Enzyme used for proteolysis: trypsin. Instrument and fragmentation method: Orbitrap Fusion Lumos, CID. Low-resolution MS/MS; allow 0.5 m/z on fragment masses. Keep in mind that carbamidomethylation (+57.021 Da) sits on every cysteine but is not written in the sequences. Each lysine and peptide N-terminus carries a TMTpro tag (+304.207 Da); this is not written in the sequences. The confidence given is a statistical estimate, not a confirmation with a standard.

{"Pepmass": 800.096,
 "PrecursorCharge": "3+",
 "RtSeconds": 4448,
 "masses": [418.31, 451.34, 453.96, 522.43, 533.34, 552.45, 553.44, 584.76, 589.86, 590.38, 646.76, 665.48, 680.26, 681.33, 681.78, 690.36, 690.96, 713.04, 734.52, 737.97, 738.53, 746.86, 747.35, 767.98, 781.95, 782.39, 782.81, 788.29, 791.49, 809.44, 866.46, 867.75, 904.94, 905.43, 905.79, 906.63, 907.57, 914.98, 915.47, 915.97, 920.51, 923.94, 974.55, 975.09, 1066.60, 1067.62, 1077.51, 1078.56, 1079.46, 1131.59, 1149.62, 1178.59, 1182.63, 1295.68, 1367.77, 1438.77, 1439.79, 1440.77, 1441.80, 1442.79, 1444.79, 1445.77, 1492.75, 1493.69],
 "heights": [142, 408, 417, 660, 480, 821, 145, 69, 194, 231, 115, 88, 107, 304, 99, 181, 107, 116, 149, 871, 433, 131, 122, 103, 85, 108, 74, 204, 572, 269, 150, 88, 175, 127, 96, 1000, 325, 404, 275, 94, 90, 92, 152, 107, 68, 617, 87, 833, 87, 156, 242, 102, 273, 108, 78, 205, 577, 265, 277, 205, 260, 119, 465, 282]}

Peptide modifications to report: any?
Negative.

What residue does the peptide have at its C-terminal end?
K, that is, lysine.

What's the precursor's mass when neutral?
Take the m/z, subtract 1.00728, multiply what remains by 3, and you get 2397.266 Da.

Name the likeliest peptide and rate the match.
DICEEQVNSLPGSITK
Probability correct: 0.99

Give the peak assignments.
[(451.34, "y1"), (552.45, "y2"), (665.48, "y3"), (809.44, "y5"), (906.63, "y6"), (453.96, "y6(2+)"), (533.34, "b2"), (1178.59, "b7"), (646.76, "b8(2+)"), (690.36, "b9(2+)"), (1492.75, "b10"), (746.86, "b10(2+)"), (867.75, "b13(2+)"), (923.94, "b14(2+)"), (974.55, "b15(2+)"), (734.52, "y4-H2O"), (791.49, "y5-H2O"), (681.33, "b9-H2O(2+)"), (737.97, "b10-H2O(2+)"), (914.98, "b14-H2O(2+)"), (553.44, "y2 iso1"), (907.57, "y6 iso1"), (1493.69, "b10 iso1")]